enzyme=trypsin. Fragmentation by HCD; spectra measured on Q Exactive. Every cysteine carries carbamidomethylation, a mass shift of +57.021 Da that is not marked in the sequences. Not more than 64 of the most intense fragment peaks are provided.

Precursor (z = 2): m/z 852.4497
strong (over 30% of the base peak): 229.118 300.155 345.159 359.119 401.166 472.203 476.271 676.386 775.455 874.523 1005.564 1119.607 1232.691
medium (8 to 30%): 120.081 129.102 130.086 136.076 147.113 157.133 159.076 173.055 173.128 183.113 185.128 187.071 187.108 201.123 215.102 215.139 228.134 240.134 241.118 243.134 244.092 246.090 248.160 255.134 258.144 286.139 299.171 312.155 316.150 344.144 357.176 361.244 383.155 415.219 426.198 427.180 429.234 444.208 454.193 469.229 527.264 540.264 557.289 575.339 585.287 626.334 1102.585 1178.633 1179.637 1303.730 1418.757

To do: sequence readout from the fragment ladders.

Precursor (2+) at m/z 852.4497: neutral mass 1702.885 Da.

For the y series, read from the C-terminus and start from water plus a proton (19.018):
y1 147.113: +128.095 = K
y2 248.160: +101.047 = T
y3 361.244: +113.084 = L/I
y4 476.271: +115.027 = D
y5 575.339: +99.068 = V
y6 676.386: +101.047 = T
y7 775.455: +99.069 = V
y8 874.523: +99.068 = V
y9 1005.564: +131.041 = M
y10 1119.607: +114.043 = N
y11 1232.691: +113.084 = L/I
y12 1303.730: +71.039 = A
y13 1418.757: +115.027 = D
Gap between the last y ion and the whole peptide (MH+): 285.14 = a gap that fits E + R, or V + W (order open)

b series, reading in from the N-terminus, initial value a proton (1.007):
b2 173.055: +172.048 = a gap that fits D + G (order open)
b3 286.139: +113.084 = L/I
b4 401.166: +115.027 = D
b5 472.203: +71.037 = A
b6 585.287: +113.084 = L/I

From these steps alone: [172.048]LDALNMVVTVDLTK. Mass does not tell L from I, so L stands for either.

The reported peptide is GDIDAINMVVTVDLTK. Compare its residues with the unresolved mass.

The gap of 172.048 is GD, calculated 172.048.
The peptide's calculated mass is 1702.881 Da.

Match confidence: 0.99
Marked peaks:
y1-H2O: 129.102
y1-NH3: 130.086
y1: 147.113
int AI-CO: 157.133
int DA-CO: 159.076
b2: 173.055
int VT-CO: 173.128
int VT-H2O: 183.113
int AI: 185.128
int DA: 187.071
int VD-CO: 187.108
int VT: 201.123
int VD: 215.102
int LT: 215.139
int IN: 228.134
int DI: 229.118
int NM: 246.090
y2: 248.160
a3: 258.144
b3: 286.139
int AIN: 299.171
int IDA: 300.155
int TVD: 316.150
int DID: 344.144
int NMV: 345.159
y3: 361.244
b4-H2O: 383.155
b4: 401.166
int VTVD: 415.219
int TVDL: 429.234
a5: 444.208
b5-H2O: 454.193
b5: 472.203
y4: 476.271
a6: 557.289
y5: 575.339
b6: 585.287
y6: 676.386
y7: 775.455
y8: 874.523
y9: 1005.564
y10-NH3: 1102.585
y10: 1119.607
y11: 1232.691
y12: 1303.730
y13: 1418.757